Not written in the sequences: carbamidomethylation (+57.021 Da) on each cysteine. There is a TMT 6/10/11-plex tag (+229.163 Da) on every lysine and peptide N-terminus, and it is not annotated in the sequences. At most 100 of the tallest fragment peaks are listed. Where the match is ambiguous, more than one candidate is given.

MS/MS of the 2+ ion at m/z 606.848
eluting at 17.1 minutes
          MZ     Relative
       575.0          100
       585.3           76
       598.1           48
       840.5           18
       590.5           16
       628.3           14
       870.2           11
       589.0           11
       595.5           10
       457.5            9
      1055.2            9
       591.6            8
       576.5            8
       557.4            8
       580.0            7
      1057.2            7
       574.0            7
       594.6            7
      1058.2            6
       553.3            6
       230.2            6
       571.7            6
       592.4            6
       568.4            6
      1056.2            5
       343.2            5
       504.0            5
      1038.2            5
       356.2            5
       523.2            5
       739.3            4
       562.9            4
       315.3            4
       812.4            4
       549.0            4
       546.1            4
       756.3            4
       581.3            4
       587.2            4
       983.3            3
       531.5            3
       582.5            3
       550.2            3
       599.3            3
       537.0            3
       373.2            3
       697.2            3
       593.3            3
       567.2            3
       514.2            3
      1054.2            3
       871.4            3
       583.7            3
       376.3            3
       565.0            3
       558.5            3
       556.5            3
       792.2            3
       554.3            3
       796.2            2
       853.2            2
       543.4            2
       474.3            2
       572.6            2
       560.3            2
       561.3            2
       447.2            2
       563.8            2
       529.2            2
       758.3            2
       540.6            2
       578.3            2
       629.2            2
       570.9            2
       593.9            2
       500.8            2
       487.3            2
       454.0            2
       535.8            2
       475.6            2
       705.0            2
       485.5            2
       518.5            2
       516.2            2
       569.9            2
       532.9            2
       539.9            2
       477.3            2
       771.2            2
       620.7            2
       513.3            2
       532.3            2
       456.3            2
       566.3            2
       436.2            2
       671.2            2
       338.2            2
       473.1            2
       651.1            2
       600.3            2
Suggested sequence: LNQPGTPTR [0.99]
PTMs: only the fixed ones
Elemental formula: C49[13C]4H90N15[15N]O16
Bonds covered: 5 of 8
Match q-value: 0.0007
Organism: Homo sapiens
Observed mass: 1211.681 Da
Order taken from the database: P4-G5, P7-R9
Ions assigned:
mz,ion
315.3,a1
343.2,b1
356.2,y3-NH3
373.2,y3
457.5,b2
474.3,y4
514.2,y5-NH3
557.4,a3
567.2,b3-H2O
568.4,b3-NH3
585.3,b3
598.1,precursor-H2O++
628.3,y6
629.2,y6 13C
756.3,y7
840.5,b6
870.2,y8
871.4,y8 13C

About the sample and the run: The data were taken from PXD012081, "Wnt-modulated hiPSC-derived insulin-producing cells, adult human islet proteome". The sample analysed here came from Homo sapiens. Recorded for this sample: run type: fraction series; material: hiPSC-derived pancreatic endocrine cells and adult pancreatic islets (mixed in TMT pool); extract: basic pH reversed-phase peptide fraction. Proteolysis was carried out with trypsin. Run on Orbitrap Fusion, fragmented with CID. The fragment scans are low resolution (about ±0.5 m/z).